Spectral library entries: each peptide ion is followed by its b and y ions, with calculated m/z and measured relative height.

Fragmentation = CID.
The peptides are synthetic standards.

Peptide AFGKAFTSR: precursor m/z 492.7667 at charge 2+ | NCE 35
175.119 <2.00> (y1)
219.113 <7.00> (b2)
262.151 <3.00> (y2)
276.134 <3.00> (b3)
355.203 <11.00> (y6++)
363.199 <10.00> (y3)
383.714 <70.02> (y7++)
404.229 <9.00> (b4)
457.248 <38.99> (y8++)
475.266 <56.98> (b5)
510.267 <41.99> (y4)
581.304 <100.00> (y5)
622.335 <5.00> (b6)
709.399 <6.00> (y6)
723.382 <1.00> (b7)
766.421 <46.00> (y7)
810.414 <3.00> (b8)

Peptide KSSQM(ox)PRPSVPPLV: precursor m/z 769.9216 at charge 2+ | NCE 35
328.223 <9.00> (y3)
425.276 <100.00> (y4)
431.225 <1.00> (b4)
524.344 <3.00> (y5)
557.787 <2.00> (b10++)
578.260 <3.00> (b5)
606.314 <11.00> (b11++)
611.376 <1.00> (y6)
618.842 <1.00> (y11++)
654.840 <7.00> (b12++)
662.358 <3.00> (y12++)
675.313 <2.00> (b6)
705.874 <8.00> (y13++)
708.429 <6.00> (y7)
711.382 <35.01> (b13++)
831.414 <7.00> (b7)
864.530 <2.00> (y8)
961.583 <37.99> (y9)
1015.499 <2.00> (b9)
1108.618 <8.00> (y10)
1114.567 <91.99> (b10)
1211.620 <3.00> (b11)
1236.677 <2.00> (y11)
1323.709 <6.00> (y12)
1410.741 <9.00> (y13)

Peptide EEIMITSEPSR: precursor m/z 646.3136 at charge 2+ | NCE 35
259.092 <5.00> (b2)
359.204 <35.01> (y3)
372.177 <7.00> (b3)
460.729 <2.00> (y8++)
488.246 <18.01> (y4)
503.217 <9.00> (b4)
517.271 <4.00> (y9++)
575.278 <32.01> (y5)
616.301 <20.00> (b5)
676.326 <100.00> (y6)
717.349 <7.00> (b6)
789.410 <36.01> (y7)
804.381 <4.00> (b7)
920.451 <25.00> (y8)
933.423 <11.00> (b8)
1033.535 <9.00> (y9)

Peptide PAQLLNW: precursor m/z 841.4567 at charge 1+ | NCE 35
297.156 <43.99> (b3)
319.140 <4.00> (y2)
410.240 <52.00> (b4)
432.224 <2.00> (y3)
523.324 <100.00> (b5)
545.308 <6.00> (y4)
637.367 <99.02> (b6)
673.367 <15.00> (y5)

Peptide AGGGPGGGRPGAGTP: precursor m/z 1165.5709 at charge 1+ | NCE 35
397.183 <3.00> (b6)
402.198 <3.00> (y5)
454.204 <3.00> (b7)
499.251 <12.00> (y6)
511.226 <5.00> (b8)
655.352 <4.00> (y7)
667.327 <100.00> (b9)
769.395 <10.00> (y9)
821.401 <6.00> (b11)
826.417 <5.00> (y10)
892.438 <17.00> (b12)
923.469 <25.00> (y11)
949.460 <20.00> (b13)
980.491 <14.00> (y12)
1037.512 <46.00> (y13)
1050.508 <49.00> (b14)
1094.534 <6.00> (y14)

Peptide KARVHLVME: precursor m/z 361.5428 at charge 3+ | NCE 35
148.060 <13.00> (y1)
279.101 <5.00> (y2)
353.230 <2.00> (b6++)
402.764 <24.00> (b7++)
468.284 <100.00> (b8++)